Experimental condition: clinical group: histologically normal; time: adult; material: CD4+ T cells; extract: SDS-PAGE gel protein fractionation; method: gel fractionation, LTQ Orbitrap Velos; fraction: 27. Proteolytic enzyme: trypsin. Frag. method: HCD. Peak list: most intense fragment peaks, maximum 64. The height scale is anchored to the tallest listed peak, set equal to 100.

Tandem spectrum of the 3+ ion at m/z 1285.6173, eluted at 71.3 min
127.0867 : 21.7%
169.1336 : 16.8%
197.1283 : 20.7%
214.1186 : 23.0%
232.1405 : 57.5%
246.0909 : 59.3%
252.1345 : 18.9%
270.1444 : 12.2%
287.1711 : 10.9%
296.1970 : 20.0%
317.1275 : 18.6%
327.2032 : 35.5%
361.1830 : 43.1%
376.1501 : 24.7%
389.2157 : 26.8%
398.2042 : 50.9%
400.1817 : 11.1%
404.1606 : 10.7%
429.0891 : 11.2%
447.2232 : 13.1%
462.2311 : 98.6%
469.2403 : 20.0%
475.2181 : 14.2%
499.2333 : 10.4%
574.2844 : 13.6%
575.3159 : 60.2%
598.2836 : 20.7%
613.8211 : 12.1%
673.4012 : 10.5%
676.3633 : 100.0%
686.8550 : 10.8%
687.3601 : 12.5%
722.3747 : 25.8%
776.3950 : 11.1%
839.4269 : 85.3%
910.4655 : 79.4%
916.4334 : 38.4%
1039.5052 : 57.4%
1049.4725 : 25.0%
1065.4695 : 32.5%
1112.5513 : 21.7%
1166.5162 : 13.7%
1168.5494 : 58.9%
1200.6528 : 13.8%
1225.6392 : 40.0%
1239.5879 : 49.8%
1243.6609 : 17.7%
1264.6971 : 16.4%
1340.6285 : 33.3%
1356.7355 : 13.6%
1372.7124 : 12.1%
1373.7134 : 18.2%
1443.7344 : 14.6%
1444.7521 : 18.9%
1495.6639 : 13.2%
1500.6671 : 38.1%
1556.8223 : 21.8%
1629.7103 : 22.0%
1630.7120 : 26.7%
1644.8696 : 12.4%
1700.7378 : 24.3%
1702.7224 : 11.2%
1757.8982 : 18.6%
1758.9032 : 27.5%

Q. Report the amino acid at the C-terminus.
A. R (arginine).

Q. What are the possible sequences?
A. [Carbamyl]-AMASINERPVIFALSNPTAQAEC[Carbamidomethyl]TAEEAYTLTEGR [0.99]

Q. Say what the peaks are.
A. 169.1336: int PV-CO | 197.1283: int PV | 232.1405: y2 | 246.0909: b2 | 252.1345: int PTA-H2O | 270.1444: int PTA | 317.1275: b3 | 361.1830: y3 | 398.2042: int PTAQ | 400.1817: int SNPT | 404.1606: b4 | 447.2232: y8-NH3^2 | 462.2311: y4 | 469.2403: int PTAQA | 499.2333: b5-H2O | 575.3159: y5 | 598.2836: int PTAQAE | 676.3633: y6 | 686.8550: b12^2 | 687.3601: b12^2+i | 722.3747: b13^2 | 839.4269: y7 | 910.4655: y8 | 916.4334: b8 | 1039.5052: y9 | 1049.4725: y19^2 | 1112.5513: b10 | 1168.5494: y10 | 1225.6392: b11 | 1239.5879: y11 | 1340.6285: y12 | 1372.7124: b12 | 1373.7134: b12+i | 1443.7344: b13 | 1500.6671: y13 | 1556.8223: b14 | 1629.7103: y14 | 1630.7120: y14+i | 1700.7378: y15 | 1757.8982: b16 | 1758.9032: b16+i

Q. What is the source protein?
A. NAD-dependent malic enzyme, mitochondrial (ME2, P23368), residues 406 to 440.